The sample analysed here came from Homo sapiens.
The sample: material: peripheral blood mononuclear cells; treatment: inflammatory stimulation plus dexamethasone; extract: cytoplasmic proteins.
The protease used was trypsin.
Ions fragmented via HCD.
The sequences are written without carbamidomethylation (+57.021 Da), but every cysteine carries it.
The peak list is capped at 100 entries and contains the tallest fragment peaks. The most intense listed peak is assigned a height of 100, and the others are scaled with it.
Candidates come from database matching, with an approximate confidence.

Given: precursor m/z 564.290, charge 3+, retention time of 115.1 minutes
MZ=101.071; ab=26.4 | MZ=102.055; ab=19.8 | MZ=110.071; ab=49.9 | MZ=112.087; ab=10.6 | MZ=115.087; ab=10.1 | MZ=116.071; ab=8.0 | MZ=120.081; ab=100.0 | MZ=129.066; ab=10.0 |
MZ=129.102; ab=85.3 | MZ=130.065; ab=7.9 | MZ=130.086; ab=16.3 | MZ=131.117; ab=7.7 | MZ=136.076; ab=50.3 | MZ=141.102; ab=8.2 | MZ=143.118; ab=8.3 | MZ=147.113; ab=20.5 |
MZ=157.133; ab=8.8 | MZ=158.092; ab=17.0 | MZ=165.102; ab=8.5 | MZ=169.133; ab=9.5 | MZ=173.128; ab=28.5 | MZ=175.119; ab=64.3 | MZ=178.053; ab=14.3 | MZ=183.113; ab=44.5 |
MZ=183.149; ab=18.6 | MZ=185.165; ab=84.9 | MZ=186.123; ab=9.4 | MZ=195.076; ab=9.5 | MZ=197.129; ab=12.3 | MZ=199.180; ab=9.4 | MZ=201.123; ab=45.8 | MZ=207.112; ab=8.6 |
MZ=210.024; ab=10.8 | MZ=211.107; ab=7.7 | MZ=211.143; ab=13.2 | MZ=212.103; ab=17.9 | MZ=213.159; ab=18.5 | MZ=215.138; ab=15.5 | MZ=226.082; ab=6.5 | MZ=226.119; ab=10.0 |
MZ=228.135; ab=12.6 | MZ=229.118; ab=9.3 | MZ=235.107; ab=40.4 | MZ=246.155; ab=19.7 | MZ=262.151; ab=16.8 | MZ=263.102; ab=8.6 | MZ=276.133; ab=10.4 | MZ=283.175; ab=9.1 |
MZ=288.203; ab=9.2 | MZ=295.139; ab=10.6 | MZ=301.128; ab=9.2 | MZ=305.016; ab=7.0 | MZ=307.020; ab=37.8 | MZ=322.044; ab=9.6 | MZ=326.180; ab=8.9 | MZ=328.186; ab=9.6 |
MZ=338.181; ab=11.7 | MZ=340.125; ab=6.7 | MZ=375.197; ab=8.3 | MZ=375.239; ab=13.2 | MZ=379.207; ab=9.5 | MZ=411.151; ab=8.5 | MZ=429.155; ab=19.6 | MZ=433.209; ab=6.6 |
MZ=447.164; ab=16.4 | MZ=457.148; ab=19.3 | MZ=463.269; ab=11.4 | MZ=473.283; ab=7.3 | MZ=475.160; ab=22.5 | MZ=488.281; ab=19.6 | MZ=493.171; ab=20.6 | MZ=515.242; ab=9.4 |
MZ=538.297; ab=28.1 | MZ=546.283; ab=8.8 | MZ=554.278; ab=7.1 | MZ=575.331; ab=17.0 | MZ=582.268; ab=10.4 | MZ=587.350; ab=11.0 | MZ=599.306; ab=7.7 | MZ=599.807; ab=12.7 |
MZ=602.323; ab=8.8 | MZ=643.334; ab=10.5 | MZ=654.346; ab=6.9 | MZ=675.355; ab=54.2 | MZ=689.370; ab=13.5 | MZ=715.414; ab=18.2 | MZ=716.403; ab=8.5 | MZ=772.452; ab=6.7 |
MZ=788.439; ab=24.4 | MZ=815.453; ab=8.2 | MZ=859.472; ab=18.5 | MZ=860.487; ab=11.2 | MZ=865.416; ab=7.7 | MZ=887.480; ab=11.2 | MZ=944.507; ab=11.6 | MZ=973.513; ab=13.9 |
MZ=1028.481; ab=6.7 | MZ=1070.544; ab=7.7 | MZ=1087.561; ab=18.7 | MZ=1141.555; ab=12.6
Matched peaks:
mz,ion
120.081,immonium F
185.165,a2
175.119,y1
675.355,y5
136.076,immonium Y
110.071,immonium H
538.297,y4
788.439,y6
1087.561,y9
213.159,b2
859.472,y7
158.092,y1-NH3
262.151,y2
973.513,y8
338.181,y5++
112.087,immonium R-NH3
328.186,b3
1070.544,y9-NH3
Putative peptide: VLDFQ[+0.9840]NNAIHYISR (confidence 90%)
Mods: deamidation on Q5 | Theoretical neutral mass: 1689.8475 Da | Matched intensity: 34% | Protein match: CD180 antigen (CD180, Q99467) | Position in protein: 177-190 | Species: Homo sapiens | Measured neutral mass: 1689.848 Da | Stretches of unproven order: V1-L2, F4-Q5, Y11-I12